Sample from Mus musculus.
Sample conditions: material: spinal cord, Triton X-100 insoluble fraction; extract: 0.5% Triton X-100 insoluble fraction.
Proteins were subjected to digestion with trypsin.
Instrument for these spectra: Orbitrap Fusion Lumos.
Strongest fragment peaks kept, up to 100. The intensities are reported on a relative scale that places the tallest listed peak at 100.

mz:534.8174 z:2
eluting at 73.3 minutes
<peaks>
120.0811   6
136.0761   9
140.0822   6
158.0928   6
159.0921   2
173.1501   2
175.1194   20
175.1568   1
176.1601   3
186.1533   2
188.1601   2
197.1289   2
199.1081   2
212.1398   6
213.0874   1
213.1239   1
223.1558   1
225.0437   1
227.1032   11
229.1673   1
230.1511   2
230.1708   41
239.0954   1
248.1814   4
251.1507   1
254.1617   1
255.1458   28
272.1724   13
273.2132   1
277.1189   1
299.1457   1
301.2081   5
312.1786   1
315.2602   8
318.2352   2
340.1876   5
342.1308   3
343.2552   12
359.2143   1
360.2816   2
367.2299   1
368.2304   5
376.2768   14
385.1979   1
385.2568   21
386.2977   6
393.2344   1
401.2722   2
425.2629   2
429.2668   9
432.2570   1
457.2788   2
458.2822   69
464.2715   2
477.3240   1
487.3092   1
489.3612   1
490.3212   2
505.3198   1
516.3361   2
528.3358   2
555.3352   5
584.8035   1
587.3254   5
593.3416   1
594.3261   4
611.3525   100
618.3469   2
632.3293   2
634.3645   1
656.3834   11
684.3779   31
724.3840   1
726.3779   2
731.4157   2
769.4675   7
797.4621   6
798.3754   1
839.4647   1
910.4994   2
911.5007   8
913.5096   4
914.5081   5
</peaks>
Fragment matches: 175.1194 [y1 +R] | 272.1724 [y2 +P] | 385.2568 [y3 +L] | 611.3525 [y5 +PE] | 726.3779 [y6 +D] | 343.2552 [b1 +[+229.1629]-L] | 458.2822 [b2 +D] | 555.3352 [b3 +P] | 684.3779 [b4 +E] | 797.4621 [b5 +L] | 158.0928 [y1-NH3] | 254.1617 [y2-H2O] | 255.1458 [y2-NH3] | 368.2304 [y3-NH3] | 593.3416 [y5-H2O] | 594.3261 [y5-NH3] | 315.2602 [a1] | 656.3834 [a4] | 769.4675 [a5] | 199.1081 [internal PE-CO] | 213.0874 [internal DP] | 227.1032 [internal PE] | 340.1876 [internal PEL] | 342.1308 [internal DPE] | 230.1708 [whole tag]
Suggested sequence: [+229.1629]-LDPELPR
Confidence: 99%
Molecular formula: C45[13C]4H82N11[15N]O14
Matched intensity: 73%
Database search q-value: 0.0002
Protein match: AHNAK nucleoprotein 2 (Ahnak2, A0A7N9VR94)
Protein positions: 3393-3399
Species: Mus musculus
Observed mass: 1067.620 Da